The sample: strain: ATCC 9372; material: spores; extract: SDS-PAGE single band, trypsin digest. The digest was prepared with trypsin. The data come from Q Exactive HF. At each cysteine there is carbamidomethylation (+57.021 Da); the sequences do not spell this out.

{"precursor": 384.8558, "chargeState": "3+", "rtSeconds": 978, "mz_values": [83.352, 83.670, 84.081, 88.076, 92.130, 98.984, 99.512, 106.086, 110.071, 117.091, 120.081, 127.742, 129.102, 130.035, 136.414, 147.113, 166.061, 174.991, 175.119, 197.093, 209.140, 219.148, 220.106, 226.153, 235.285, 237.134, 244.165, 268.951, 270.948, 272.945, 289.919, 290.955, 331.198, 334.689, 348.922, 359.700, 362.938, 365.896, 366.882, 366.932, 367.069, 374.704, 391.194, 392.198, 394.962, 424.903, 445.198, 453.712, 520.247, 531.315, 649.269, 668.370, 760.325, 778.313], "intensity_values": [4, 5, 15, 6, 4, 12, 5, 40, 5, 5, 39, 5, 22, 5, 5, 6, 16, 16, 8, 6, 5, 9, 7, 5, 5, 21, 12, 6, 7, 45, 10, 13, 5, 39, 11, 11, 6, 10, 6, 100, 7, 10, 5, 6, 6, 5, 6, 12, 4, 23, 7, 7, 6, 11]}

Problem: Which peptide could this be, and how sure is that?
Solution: FVKEEESER, 98%

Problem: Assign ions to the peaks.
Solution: immonium K-NH3 (84.081) | immonium F (120.081) | y_1 (175.119) | a_2 (219.148) | y_3 (391.194) | y_7-NH3(2+) (445.198) | y_7(2+) (453.712) | y_5 (649.269) | y_6 (778.313)

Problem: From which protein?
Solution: Arginine--tRNA ligase (argS, A0ABN3ZG68), residues 222 to 230.

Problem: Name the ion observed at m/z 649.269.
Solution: The peak at m/z 649.269 is y_5: the last 5 residues (EESER), charge 1+.

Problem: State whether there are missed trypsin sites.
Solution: 1: after K3.